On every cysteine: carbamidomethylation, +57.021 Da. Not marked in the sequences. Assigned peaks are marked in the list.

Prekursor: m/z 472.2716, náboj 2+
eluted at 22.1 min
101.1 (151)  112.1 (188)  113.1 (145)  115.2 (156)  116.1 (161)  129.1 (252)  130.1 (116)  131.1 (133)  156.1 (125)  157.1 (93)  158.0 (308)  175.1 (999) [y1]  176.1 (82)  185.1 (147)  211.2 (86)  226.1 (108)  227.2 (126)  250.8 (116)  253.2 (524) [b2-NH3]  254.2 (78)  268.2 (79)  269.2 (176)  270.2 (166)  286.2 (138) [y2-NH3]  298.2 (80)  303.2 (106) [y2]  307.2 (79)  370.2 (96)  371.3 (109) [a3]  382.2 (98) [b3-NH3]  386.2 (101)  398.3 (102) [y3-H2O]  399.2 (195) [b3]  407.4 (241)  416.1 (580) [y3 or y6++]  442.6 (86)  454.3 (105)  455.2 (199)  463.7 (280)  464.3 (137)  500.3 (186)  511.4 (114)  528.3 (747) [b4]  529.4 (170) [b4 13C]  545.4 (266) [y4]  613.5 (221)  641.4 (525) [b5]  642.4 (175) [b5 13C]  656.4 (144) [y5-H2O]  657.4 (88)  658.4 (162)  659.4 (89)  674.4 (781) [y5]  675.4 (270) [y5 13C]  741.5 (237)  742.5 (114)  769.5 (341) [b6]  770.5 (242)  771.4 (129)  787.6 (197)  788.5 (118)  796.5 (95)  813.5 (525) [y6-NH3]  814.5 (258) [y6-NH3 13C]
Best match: IREELQR (0.98)
Formula: C39H70N14O13 | Calculated mass: 942.5247 Da | Precursor mass error: +4.2 ppm | Cleavages seen: 5 of 6 | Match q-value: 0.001 | Observed mass: 942.529 Da

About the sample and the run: Organism of origin: Trypanosoma brucei. Experimental condition: strain: procyclic form 29-13; material: mitochondrial extract; extract: streptavidin pulldown of biotinylated proteins; genotype: RESC6-TurboID, RESC14 RNAi. Digest: trypsin. Which instrument and fragmentation? Orbitrap Fusion Lumos and HCD. Fragments were measured at unit resolution, so match them within 0.5 m/z.